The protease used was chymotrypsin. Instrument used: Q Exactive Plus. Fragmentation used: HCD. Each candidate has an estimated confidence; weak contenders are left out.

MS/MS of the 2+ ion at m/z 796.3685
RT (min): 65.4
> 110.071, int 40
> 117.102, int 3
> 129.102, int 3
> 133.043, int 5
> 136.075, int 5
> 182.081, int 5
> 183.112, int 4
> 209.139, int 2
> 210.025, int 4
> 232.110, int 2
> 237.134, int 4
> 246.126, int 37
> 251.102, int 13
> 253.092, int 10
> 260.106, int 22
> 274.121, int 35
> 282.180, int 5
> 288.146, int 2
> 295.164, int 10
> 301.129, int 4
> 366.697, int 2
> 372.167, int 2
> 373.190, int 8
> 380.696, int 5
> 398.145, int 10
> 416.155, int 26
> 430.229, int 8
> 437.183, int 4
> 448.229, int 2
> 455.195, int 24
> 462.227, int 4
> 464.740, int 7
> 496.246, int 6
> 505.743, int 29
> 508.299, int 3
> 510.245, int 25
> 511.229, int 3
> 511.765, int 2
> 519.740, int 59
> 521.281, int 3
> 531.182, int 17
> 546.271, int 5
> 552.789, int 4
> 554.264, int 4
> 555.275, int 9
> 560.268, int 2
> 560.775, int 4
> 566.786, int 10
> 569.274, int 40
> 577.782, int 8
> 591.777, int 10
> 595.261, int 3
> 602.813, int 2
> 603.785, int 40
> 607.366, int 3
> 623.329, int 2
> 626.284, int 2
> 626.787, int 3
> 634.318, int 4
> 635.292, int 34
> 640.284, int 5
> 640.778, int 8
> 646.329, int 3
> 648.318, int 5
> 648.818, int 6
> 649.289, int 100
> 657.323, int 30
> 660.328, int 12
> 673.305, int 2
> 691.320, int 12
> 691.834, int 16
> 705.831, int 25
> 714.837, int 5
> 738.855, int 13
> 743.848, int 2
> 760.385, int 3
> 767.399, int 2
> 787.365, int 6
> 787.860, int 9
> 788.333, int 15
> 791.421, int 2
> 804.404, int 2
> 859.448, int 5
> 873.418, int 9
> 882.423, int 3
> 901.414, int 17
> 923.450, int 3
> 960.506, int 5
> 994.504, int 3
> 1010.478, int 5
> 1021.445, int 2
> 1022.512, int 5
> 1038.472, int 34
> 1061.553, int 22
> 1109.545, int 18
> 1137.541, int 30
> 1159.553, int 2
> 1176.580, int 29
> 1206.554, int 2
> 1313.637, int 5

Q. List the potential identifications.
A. DYHDTRIHVC[Carbamidomethyl]LY, almost certain

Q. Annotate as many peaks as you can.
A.
immonium H	110.071
immonium C(cam)	133.043
immonium Y	136.075
y1	182.081
HV-CO internal	209.139
VC[Carbamidomethyl]-CO internal	232.110
HV internal	237.134
C[Carbamidomethyl]L-CO internal	246.126
a2	251.102
HD internal	253.092
VC[Carbamidomethyl] internal	260.106
C[Carbamidomethyl]L internal	274.121
y2	295.164
YH internal	301.129
VC[Carbamidomethyl]L internal	373.190
b3-H2O	398.145
b3	416.155
y3-H2O	437.183
y3	455.195
TRIH internal	508.299
IHVC[Carbamidomethyl] internal	510.245
b8-NH3++	511.229
b8++	519.740
b4	531.182
y4	554.264
b9-H2O++	560.268
b9++	569.274
b10-H2O++	640.284
b10-NH3++	640.778
y10-H2O++	648.318
y10-H2O++ 13C	648.818
b10++	649.289
y10++	657.323
y5	691.320
b11++	705.831
y11++	738.855
prec-H2O++	787.365
prec-NH3++	787.860
b6	788.333
y6	804.404
a7	873.418
b7	901.414
y7	960.506
a8	1010.478
b8-NH3	1021.445
b8	1038.472
y8	1061.553
a9	1109.545
b9	1137.541
y9-NH3	1159.553
y9	1176.580
y10	1313.637

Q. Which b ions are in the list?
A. b3, b4, b6, b7, b8, b9, b10 and b11.

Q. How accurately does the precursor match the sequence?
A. Using the theoretical m/z of 796.3697, one obtains an error of -1.5 ppm.

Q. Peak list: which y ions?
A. y1, y2, y3, y4, y5, y6, y7, y8, y9, y10 and y11.